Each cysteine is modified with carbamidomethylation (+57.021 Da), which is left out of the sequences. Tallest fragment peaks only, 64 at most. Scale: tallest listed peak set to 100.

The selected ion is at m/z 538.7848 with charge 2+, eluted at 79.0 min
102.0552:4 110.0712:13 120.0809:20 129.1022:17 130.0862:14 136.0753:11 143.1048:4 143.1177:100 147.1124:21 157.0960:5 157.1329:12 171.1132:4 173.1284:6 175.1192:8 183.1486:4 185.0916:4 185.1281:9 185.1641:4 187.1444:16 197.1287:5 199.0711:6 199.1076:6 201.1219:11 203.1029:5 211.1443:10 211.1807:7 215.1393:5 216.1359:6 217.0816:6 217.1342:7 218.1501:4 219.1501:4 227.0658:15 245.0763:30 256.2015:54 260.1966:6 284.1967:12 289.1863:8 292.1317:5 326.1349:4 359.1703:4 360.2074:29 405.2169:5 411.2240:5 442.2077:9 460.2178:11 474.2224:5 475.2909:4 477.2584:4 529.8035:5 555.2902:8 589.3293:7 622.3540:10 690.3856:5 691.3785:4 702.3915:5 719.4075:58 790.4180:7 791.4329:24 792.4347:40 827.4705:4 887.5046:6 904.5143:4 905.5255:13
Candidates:
1. EDIPFNTIK (0.99)
Elemental formula: C49H77N11O16; Error: +0.1 ppm; Matched intensity: 32%; Cleavages seen: 6 of 8; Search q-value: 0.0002; Observed mass: 1075.555 Da; Order not fixed by the main ion series: E1-D2, N6-T7
Fragment ions: 102.06 = a1 | 120.08 = immonium F | 129.10 = y1-H2O | 130.09 = y1-NH3 | 147.11 = y1 | 217.08 = a2 | 227.07 = b2-H2O | 245.08 = b2 | 260.20 = y2 | 359.17 = internal PFN | 360.21 = y6++ | 460.22 = internal PFNT | 475.29 = y4 | 622.35 = y5 | 719.41 = y6

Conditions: Protease: trypsin. The peptide ions were fragmented by HCD.